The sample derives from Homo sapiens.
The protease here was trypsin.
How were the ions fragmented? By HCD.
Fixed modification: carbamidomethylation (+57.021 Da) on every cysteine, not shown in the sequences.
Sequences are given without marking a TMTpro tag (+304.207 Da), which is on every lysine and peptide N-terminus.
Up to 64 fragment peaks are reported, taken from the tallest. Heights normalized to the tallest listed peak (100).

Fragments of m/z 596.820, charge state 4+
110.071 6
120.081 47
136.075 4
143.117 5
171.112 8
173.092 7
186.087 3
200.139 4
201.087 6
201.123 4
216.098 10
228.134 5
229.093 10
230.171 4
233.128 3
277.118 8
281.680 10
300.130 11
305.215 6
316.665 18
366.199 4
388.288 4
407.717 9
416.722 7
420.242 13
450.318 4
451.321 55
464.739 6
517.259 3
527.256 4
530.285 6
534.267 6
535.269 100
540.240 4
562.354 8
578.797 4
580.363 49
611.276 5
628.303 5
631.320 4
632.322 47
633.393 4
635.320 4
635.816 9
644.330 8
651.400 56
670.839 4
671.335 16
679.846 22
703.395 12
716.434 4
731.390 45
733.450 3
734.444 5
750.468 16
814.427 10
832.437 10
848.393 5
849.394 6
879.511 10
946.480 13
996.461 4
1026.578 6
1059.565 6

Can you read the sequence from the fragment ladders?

The uncharged mass of the precursor at m/z 596.820 (4+) is 2383.251 Da.

y fragments, read from the C-terminus, starting with one water and one proton (19.018):
y1 451.321: +432.303 = K(+304.21)
y2 580.363: +129.042 = E
y3 651.400: +71.037 = A
y4 750.468: +99.068 = V
y5 879.511: +129.043 = E
y6 1026.578: +147.067 = F
Delta (MH+ - last y): 1357.68 = an unresolved gap

b ladder from the N-terminus, baseline proton = 1.007:
b1 420.242: +419.235 = D with the terminal +304.21
b2 535.269: +115.027 = D
b3 632.322: +97.053 = P
b4 731.390: +99.068 = V
b5 832.437: +101.047 = T
b6 946.480: +114.043 = N
b7 1059.565: +113.085 = L/I

Joining the ladders at b 1059.565 and y 1026.578: 299.12 = an unresolved gap

From these steps alone: DDPVTNL[gap 299.12]FEVAEK. Mass does not tell L from I, so L stands for either.

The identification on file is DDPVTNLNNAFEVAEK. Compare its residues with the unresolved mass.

Gap 299.12 -> NNA (299.123)
Its calculated mass is 2383.252 Da, and the precursor gives 2383.251.

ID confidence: high
Peak assignments:
120.081,imm(F)
143.117,int(VA-CO)
171.112,int(VA)
173.092,int(AE-CO)
186.087,int(NA)
200.139,int(NL-CO)
201.087,int(AE)
201.123,int(VT)
216.098,int(TN)
228.134,int(NL)
229.093,int(NN)
277.118,int(FE)
281.680,y2-H2O++
300.130,int(NNA)
305.215,tag ion
420.242,b1+
451.321,y1+
517.259,b2-H2O+
535.269,b2+
562.354,y2-H2O+
580.363,y2+
632.322,b3+
633.393,y3-H2O+
651.400,y3+
703.395,a4+
731.390,b4+
750.468,y4+
814.427,b5-H2O+
832.437,b5+
879.511,y5+
946.480,b6+
1026.578,y6+
1059.565,b7+